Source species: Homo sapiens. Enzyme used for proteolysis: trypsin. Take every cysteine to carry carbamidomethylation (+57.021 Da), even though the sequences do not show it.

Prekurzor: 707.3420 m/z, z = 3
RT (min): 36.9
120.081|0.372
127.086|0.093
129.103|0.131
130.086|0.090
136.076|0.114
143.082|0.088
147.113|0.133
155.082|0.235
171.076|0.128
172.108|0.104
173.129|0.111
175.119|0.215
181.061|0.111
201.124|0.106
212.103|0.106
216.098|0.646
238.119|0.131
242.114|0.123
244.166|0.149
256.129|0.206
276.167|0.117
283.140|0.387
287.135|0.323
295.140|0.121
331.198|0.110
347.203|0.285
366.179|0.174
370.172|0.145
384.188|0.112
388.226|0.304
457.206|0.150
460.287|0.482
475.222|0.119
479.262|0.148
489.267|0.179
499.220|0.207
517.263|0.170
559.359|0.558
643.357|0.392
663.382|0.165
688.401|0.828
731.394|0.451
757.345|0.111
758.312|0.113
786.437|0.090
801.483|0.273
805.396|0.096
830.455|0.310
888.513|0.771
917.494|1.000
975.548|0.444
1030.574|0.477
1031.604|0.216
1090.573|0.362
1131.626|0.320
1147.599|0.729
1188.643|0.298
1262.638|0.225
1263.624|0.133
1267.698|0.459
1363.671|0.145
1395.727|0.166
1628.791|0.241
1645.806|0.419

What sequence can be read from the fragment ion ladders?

Precursor m/z 707.3420, charge 3+, neutral mass 2119.004 Da.

y ladder (C-terminus first), start = water + proton (19.018):
y1 175.119: +156.101 = R
y2 276.167: +101.048 = T
y3 347.203: +71.036 = A
y4 460.287: +113.084 = L/I
y5 559.359: +99.072 = V
y6 688.401: +129.042 = E
y7 801.483: +113.082 = L/I
y8 888.513: +87.030 = S
y9 975.548: +87.035 = S
y10 1090.573: +115.025 = D
y11 1147.599: +57.026 = G
y12 1262.638: +115.039 = maybe D
y13 1363.671: +101.033 = T
y(n) 1645.806: +282.135 = a stretch that the mass alone does not identify
Taking the last y ion from MH+ leaves 474.21 = a stretch that the mass alone does not identify

With a proton (1.007) as the starting point, the b ladder from the N-terminus reads:
b2 216.098: +215.091 = possibly N + T, or Q + S
b3 287.135: +71.037 = A
b(n) 757.345: +470.210 = a stretch that the mass alone does not identify

Between the cleavages of b 287.135 and y 1645.806, by the precursor mass: 188.08 = possibly G + M, or S + T

That gives [gap 215.091]A[gap 188.08][gap 282.135]T[gap 115.039]GDSSLEVLATR; these steps do not settle the rest. L is written for L/I.

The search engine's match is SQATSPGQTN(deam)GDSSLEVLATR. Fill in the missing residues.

215.091 = SQ (calculated 215.091)
188.08 = TS (calculated 188.080)
282.135 = PGQ (calculated 282.133)
115.039 = N(deam) (calculated 115.027)
The peptide's calculated mass is 2119.003 Da.

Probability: 0.98
Fragment annotation: {"127.09": "int(PG-28)", "155.08": "int(PG)", "173.13": "int(SL-28)", "175.12": "y(1)", "201.12": "int(SL)", "216.10": "b(2)", "242.11": "int(SPG)", "276.17": "y(2)", "283.14": "int(PGQ)", "287.14": "b(3)", "347.20": "y(3)", "370.17": "b(4)-18", "384.19": "int(PGQT)", "457.21": "b(5)-18", "460.29": "y(4)", "559.36": "y(5)", "688.40": "y(6)", "757.35": "b(8)", "801.48": "y(7)", "888.51": "y(8)", "975.55": "y(9)", "1090.57": "y(10)", "1147.60": "y(11)", "1262.64": "y(12)", "1363.67": "y(13)", "1628.79": "y(16)-17", "1645.81": "y(16)"}